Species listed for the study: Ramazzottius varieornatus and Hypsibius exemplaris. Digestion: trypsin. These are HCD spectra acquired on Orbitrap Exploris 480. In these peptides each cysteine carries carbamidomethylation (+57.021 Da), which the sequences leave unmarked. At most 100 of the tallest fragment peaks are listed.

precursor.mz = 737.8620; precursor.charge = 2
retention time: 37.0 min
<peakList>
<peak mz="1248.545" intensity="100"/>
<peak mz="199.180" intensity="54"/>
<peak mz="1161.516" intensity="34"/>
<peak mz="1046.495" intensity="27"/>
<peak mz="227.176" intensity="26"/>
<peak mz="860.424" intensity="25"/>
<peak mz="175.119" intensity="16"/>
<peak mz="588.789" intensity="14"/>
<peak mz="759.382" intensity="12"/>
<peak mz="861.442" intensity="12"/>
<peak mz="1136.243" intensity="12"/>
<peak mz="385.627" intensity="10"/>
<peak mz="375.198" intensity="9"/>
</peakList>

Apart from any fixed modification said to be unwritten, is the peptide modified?
No modifications to list.

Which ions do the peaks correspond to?
y11 (1248.55); a2 (199.18); y10 (1161.52); y9 (1046.50); b2 (227.18); y7 (860.42); y1 (175.12); y6 (759.38); y3 (375.20)

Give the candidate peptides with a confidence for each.
LLSDGETQQQAER
Posterior probability: 0.99

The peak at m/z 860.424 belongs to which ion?
It is y7 at m/z 860.424: the last 7 residues (TQQQAER), charge 1+.

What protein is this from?
Ethanolaminephosphotransferase 1 (BV898_04574, A0A1W0X1L7, Hypsibius exemplaris), residues 430 to 442.